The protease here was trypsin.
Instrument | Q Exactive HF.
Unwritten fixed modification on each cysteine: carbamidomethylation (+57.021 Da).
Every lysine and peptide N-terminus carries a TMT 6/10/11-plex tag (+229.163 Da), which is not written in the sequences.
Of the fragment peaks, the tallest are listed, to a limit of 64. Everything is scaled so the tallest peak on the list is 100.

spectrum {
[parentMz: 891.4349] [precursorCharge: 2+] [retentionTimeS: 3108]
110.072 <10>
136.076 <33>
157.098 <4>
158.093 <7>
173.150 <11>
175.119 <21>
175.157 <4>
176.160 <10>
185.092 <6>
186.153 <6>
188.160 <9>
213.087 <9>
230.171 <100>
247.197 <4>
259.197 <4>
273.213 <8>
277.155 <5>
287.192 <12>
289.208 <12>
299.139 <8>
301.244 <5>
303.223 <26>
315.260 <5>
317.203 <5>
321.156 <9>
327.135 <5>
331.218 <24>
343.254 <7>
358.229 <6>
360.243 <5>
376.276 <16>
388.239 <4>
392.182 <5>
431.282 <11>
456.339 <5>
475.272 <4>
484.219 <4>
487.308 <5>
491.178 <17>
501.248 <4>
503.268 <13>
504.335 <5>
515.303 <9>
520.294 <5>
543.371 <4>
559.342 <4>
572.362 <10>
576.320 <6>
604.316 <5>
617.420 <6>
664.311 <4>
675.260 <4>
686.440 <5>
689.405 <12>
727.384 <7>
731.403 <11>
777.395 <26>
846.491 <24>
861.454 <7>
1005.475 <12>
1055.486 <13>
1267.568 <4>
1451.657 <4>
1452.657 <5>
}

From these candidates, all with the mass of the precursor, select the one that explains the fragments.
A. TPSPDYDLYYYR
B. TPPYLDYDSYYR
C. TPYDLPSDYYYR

TPSPDYDLYYYR, listed as A. The b and y ion matches total 11 for A, 4 for B and 5 for C.

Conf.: very high, 99%
Fragment assignments: 175.119 y1, 501.248 y3, 664.311 y4, 777.395 y5, 1055.486 y7, 1267.568 y9, 1451.657 y11, 331.218 b1, 515.303 b3, 727.384 b5, 1005.475 b7, 158.093 y1-NH3, 321.156 y2-NH3, 484.219 y3-NH3, 303.223 a1, 487.308 a3, 392.182 int(YDL), 491.178 int(PDYD), 675.260 int(PSPDYD), 136.076 imm Y, 230.171 whole tag, 1452.657 y11 isotope